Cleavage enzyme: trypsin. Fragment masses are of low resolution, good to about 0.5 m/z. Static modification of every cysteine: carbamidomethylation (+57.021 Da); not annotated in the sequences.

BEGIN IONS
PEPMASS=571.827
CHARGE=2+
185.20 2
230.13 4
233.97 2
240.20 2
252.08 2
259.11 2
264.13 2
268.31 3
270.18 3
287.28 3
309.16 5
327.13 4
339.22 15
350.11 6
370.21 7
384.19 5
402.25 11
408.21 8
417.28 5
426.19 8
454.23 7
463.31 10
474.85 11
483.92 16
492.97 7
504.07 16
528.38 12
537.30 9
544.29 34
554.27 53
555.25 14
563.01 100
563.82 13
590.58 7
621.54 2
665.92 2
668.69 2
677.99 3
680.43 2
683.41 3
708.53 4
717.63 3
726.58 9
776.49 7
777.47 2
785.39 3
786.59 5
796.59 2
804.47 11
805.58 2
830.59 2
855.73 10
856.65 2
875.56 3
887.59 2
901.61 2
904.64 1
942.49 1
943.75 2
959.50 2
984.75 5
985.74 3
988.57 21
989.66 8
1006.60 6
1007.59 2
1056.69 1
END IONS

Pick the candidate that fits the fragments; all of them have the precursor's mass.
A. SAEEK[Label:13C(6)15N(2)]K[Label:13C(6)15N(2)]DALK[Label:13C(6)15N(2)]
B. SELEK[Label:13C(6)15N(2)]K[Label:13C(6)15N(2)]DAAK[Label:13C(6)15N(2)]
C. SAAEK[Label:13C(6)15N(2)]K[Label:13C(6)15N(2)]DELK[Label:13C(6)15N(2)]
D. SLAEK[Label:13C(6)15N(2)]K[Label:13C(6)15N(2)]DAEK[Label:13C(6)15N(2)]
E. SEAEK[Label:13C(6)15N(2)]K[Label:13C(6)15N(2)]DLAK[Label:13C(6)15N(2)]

Pick A, SAEEK[Label:13C(6)15N(2)]K[Label:13C(6)15N(2)]DALK[Label:13C(6)15N(2)]. Per candidate, the matched b and y ions number 14 for A, 3 for B, 7 for C, 4 for D and 11 for E.

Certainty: very high
Peaks accounted for: 268.31 = y2+, 339.22 = y3+, 454.23 = y4+, 590.58 = y5+, 726.58 = y6+, 855.73 = y7+, 984.75 = y8+, 492.97 = y8++, 528.38 = y9++, 417.28 = b4+, 804.47 = b7+, 875.56 = b8+, 988.57 = b9+, 708.53 = y6-H2O+, 483.92 = y8-H2O++, 270.18 = b3-H2O+, 786.59 = b7-H2O+, 776.49 = a7+, 563.01 = parent-H2O++, 805.58 = b7+ iso1, 856.65 = y7+ iso1, 985.74 = y8+ iso1, 989.66 = b9+ iso1